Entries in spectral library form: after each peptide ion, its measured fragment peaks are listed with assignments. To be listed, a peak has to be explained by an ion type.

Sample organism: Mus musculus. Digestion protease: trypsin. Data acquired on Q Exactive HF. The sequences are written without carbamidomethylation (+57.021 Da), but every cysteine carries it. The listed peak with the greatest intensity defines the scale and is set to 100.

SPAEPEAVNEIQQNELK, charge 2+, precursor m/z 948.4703
129.102|7 (y1-H2O)
147.113|13 (y1)
157.097|21 (a2)
171.112|9 (internal AV)
185.092|29 (b2)
238.119|9 (b3-H2O)
256.129|53 (b3)
298.139|34 (internal PAE)
357.175|23 (a4)
385.171|67 (b4)
631.343|8 (y5)
756.385|31 (y13²⁺)
759.397|12 (y6)
872.480|11 (y7)
1001.517|8 (y8)
1115.564|32 (y9)
1214.633|14 (y10)
1511.765|100 (y13)
Probability: 0.99

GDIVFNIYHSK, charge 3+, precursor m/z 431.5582
110.071|23 (H immonium)
120.081|100 (F immonium)
129.102|24 (y1-H2O)
136.075|26 (Y immonium)
145.060|19 (a2)
147.112|17 (y1)
173.055|11 (b2)
185.164|33 (internal IV-CO)
213.159|9 (internal IV)
262.117|23 (internal FN)
286.138|7 (b3)
301.128|7 (internal YH)
353.192|6 (y3-H2O)
371.203|22 (y3)
534.266|22 (y4)
647.348|10 (y5)
761.390|31 (y6)
908.459|22 (y7)
Probability: 0.99